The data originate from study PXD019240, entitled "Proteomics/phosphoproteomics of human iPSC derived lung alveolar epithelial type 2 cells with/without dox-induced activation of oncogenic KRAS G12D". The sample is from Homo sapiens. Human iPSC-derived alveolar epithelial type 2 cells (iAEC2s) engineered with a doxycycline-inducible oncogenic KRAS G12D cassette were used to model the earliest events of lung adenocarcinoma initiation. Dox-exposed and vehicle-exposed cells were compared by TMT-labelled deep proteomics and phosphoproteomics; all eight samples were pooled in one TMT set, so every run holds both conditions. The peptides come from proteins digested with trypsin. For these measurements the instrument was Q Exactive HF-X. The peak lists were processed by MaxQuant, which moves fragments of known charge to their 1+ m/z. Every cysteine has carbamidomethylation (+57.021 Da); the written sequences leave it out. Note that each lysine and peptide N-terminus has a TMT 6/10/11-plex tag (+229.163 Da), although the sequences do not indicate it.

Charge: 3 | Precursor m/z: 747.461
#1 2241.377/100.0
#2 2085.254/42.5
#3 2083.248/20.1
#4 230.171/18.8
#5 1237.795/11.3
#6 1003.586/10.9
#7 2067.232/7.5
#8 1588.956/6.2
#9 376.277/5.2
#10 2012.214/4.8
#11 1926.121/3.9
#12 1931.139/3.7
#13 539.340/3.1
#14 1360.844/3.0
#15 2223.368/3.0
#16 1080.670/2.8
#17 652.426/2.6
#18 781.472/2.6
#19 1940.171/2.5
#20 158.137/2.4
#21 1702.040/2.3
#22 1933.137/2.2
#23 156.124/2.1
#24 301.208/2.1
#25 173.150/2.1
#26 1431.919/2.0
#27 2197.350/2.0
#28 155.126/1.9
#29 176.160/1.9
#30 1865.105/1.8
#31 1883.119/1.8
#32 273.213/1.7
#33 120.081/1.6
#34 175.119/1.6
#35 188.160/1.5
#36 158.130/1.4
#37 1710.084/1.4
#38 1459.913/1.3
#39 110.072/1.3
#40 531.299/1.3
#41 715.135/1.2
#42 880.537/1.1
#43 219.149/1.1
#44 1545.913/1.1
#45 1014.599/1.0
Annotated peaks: 230.171 tag ion, 273.213 a1, 301.208 b1, 376.277 y1, 531.299 b3, 539.340 y2, 652.426 y3, 781.472 y4, 880.537 y5, 1003.586 b5, 1237.795 y6, 1360.844 b6, 1431.919 a7, 1459.913 b7, 1588.956 b8, 1702.040 b9, 1710.084 y8, 1865.105 b10, 1940.171 y10
Possible peptides:
1. ATEKDKVEIYK, 99%
Calculated mass: 2239.3599 Da
Matched intensity: 27%
Bonds covered: 8 of 10
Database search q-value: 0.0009
Organism: Homo sapiens
Measured neutral mass: 2239.361 Da
Stretches of unproven order: T2-E3, K4-D5